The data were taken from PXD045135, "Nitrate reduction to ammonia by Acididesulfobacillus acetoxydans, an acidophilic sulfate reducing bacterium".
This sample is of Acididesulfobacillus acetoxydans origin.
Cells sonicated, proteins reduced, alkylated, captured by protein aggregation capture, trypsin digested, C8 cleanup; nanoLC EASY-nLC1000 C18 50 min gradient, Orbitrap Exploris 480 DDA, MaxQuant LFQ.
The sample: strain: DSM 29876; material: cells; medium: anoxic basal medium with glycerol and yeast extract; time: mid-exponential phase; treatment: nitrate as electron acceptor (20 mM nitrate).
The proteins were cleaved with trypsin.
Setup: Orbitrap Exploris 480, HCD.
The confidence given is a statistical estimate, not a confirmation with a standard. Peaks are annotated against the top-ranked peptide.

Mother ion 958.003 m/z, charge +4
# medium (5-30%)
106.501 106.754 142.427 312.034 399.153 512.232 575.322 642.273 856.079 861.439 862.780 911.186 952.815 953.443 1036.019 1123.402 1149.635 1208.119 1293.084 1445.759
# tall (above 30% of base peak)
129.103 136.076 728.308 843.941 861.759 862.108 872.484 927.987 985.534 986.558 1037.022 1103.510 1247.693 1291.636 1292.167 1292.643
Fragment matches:
843.941: y16++
927.987: y18++ +PA
1036.019: y20++ +TD
1291.636: y25++
872.484: b9
1247.693: b12 +IYV
399.153: internal PADD
512.232: internal PADDL
136.076: Imm-Y
Peptide: KGSITSVQAIYVPADDLTDPAPATAFSHLDATTVLSR
ID confidence: toss-up
Runners-up: n/a